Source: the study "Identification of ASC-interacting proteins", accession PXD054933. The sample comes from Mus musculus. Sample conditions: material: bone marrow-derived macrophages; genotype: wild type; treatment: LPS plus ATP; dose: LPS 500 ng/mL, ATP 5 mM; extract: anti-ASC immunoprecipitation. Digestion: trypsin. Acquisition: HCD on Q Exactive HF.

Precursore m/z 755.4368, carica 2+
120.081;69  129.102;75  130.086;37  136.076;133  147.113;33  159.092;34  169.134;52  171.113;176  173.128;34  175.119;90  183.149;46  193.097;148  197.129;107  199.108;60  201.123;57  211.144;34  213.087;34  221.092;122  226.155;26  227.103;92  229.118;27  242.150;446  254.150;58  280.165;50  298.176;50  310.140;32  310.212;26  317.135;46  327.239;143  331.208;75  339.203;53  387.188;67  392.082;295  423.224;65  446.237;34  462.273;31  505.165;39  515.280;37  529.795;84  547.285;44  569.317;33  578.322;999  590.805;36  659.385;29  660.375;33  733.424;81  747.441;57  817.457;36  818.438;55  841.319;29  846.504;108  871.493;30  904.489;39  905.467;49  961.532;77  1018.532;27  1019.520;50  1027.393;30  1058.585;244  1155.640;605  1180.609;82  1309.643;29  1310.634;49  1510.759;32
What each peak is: 175.119 y1, 733.424 y7, 846.504 y8, 961.532 y9, 1058.585 y10, 529.795 y10^2, 1155.640 y11, 578.322 y11^2, 171.113 b2, 242.150 b3, 569.317 y11-18^2, 173.128 internal-IS-28, 183.149 internal-LP-28, 201.123 internal-IS, 211.144 internal-LP, 213.087 internal-PD, 229.118 internal-DI, 310.140 internal-PPD, 339.203 internal-GALP, 423.224 internal-LPPD
Ranked matches: {"LGALPPDISTLGSLR": 0.99}
Modified residues: none
Formula: C67H116N18O21
Calculated monoisotopic mass: 1508.8562 Da
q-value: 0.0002
Order not fixed by the main ion series: L1-G2, S9-L14